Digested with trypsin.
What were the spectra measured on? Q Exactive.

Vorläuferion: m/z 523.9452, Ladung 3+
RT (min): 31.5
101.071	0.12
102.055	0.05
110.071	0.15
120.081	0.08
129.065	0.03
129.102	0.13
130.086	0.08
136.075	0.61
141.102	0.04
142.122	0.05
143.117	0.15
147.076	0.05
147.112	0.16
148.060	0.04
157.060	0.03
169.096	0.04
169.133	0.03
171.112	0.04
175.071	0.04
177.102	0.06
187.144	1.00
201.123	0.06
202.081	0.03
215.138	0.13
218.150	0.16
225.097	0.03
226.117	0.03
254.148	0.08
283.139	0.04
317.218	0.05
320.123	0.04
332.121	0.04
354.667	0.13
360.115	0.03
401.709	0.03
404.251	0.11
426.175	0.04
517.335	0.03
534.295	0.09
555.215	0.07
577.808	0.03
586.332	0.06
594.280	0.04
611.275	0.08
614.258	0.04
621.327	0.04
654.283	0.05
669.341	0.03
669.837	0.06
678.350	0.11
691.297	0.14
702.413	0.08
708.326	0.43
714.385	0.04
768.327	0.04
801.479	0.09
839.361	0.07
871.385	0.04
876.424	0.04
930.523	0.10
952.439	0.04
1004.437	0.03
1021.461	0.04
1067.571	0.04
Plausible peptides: {"TLNSSHEVNALSVAK": 0.99}
Mods: none; Formula: C66H112N20O24; Calculated monoisotopic mass: 1568.8158 Da; Cleavages seen: 12 of 14; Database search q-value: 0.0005; Order taken from the database: T1-L2, N9-A10
Fragment assignments: imm. E 102.055, imm. H 110.071, y1-18 129.102, y1-17 130.086, internal VA-28 143.117, internal SS-28 147.076, y1 147.112, internal SS-18 157.060, internal VA 171.112, internal SS 175.071, a2 187.144, y2-17 201.123, internal NS 202.081, b2 215.138, y2 218.150, internal SH 225.097, y3 317.218, y4 404.251, internal NSSH 426.175, y5 517.335, y10^2+ 534.295, y11^2+ 577.808, y12^2+ 621.327, y13-18^2+ 669.341, y13-17^2+ 669.837, y13^2+ 678.350, y7 702.413, y8 801.479, y9 930.523